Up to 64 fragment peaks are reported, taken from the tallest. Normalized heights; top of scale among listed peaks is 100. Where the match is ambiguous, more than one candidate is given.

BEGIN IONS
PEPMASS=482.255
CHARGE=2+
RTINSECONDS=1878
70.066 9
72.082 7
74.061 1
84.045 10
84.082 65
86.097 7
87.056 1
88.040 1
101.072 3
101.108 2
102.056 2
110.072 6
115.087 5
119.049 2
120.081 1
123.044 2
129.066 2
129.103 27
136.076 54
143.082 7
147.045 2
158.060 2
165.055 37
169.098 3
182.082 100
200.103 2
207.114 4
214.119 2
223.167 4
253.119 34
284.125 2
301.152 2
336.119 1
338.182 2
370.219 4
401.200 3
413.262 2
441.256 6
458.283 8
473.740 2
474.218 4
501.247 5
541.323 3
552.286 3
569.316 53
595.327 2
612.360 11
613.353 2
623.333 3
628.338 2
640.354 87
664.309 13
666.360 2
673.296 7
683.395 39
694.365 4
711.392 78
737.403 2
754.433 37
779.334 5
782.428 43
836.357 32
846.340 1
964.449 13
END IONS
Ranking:
#1 RVNAQAAAY	very strong, 99%
PTMs: none; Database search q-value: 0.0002; Protein: COP9 signalosome complex subunit 5 (COPS5, Q92905); Protein positions: 106-114; Protein's organism: Homo sapiens; Precursor neutral mass: 962.495 Da; Stretches of unproven order: R1-N3
Fragment matches:
m/z 72.082: immonium V
m/z 84.045: immonium Q-NH3
m/z 87.056: immonium N
m/z 101.072: immonium Q
m/z 115.087: internal-AA-CO
m/z 136.076: immonium Y
m/z 143.082: internal-AA
m/z 182.082: y1
m/z 200.103: internal-AQ
m/z 214.119: internal-VN
m/z 253.119: y2
m/z 370.219: b3
m/z 413.262: a4
m/z 441.256: b4
m/z 473.740: prec-NH3²⁺
m/z 541.323: a5
m/z 552.286: b5-NH3
m/z 569.316: b5
m/z 612.360: a6
m/z 623.333: b6-NH3
m/z 640.354: b6
m/z 683.395: a7
m/z 694.365: b7-NH3
m/z 711.392: b7
m/z 754.433: a8
m/z 782.428: b8

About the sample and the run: The specimen is from Homo sapiens. Recorded for this sample: extract: MHC class I immunoprecipitated peptides. The peptides were analyzed without enzymatic digestion. Measured on orbitrap.